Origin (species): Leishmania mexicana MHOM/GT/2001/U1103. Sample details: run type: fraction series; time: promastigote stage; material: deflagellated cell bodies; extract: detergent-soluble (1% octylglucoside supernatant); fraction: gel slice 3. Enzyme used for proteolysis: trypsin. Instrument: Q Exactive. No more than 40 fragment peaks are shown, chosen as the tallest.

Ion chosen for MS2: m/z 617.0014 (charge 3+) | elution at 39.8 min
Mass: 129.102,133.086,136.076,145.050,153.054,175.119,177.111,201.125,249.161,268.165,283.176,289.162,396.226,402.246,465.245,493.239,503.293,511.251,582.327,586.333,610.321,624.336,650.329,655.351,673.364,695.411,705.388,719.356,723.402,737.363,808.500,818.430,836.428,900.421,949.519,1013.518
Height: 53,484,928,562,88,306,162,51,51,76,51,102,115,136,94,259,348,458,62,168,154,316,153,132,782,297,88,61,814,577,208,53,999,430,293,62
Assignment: LPGLGADVLLYSM[+15.9949]TLNR
Estimated probability: 99%
Mods: oxidation on M13; Elemental formula: C82H137N21O25S; Mass error: +0.5 ppm; Intensity explained: 72%; Backbone bonds with an ion: 11 of 16; From protein: Sulfhydryl oxidase (LMXM_29_0430, E9B0G8); Protein positions: 279-295; Order taken from the database: L1-G3, L4-D7
Identified fragments:
| m/z | ion |
|---|---|
| 175.119 | y1 +R |
| 289.162 | y2 +N |
| 402.246 | y3 +L |
| 503.293 | y4 +T |
| 650.329 | y5 +M[+15.9949] |
| 737.363 | y6 +S |
| 900.421 | y7 +Y |
| 1013.518 | y8 +L |
| 268.165 | b3 +LPG |
| 624.336 | b7 |
| 723.402 | b8 +V |
| 586.333 | y5-CH4SO |
| 673.364 | y6-CH4SO |
| 719.356 | y6-H2O |
| 836.428 | y7-CH4SO |
| 705.388 | b8-H2O |
| 695.411 | a8 |
| 396.226 | internal PGLGA |
| 511.251 | internal PGLGAD |
| 136.076 | immonium Y |